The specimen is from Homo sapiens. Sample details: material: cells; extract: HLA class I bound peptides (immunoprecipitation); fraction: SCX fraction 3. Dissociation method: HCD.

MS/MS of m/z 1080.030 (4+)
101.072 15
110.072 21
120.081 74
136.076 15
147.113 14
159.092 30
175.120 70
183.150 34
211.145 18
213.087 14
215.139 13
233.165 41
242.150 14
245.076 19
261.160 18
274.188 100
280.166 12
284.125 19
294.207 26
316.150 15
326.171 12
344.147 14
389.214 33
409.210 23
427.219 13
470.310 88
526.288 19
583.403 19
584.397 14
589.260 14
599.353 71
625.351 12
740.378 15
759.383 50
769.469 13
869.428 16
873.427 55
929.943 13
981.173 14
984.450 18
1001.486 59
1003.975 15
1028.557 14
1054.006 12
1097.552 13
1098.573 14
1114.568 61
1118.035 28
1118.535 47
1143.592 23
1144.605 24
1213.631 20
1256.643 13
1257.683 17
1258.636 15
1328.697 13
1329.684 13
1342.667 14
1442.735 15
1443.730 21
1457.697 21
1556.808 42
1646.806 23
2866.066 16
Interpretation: FLGPEIFFHPEFANPDFTQPISEVVDEVIQNC[+57.0215]PIDVR via the M+1 peak
ID confidence: 0.75
Also possible: FLGPEIFFHPEFANPDFTQ[+0.9840]PISEVVDEVIQNC[+57.0215]PIDVR (0.15)
Source protein: Actin-related protein 3 (ACTR3, P61158)
Protein's organism: Homo sapiens
Observed mass: 4316.091 Da (M+1 peak)
Ion assignments, taking the likeliest candidate:
175.12 y1
274.19 y2
389.21 y3
599.35 y5
759.38 y6
873.43 y7
1001.49 y8
1114.57 y9
1213.63 y10
1342.67 y11
1457.70 y12
261.16 b2
1646.81 b14
929.94 b16^2
1054.01 b18^2
1118.04 b19^2
984.45 y8-NH3
1097.55 y9-NH3
233.17 a2
183.15 PI-CO internal
211.15 PI internal
213.09 PD internal
242.15 IQ internal
245.08 DE internal
284.13 GPE internal
316.15 SEV internal
326.17 PID internal
344.15 VDE internal
427.22 PISE internal
526.29 PISEV internal
589.26 PDFTQ internal
101.07 imm. Q
110.07 imm. H
120.08 imm. F
1118.54 b19^2 13C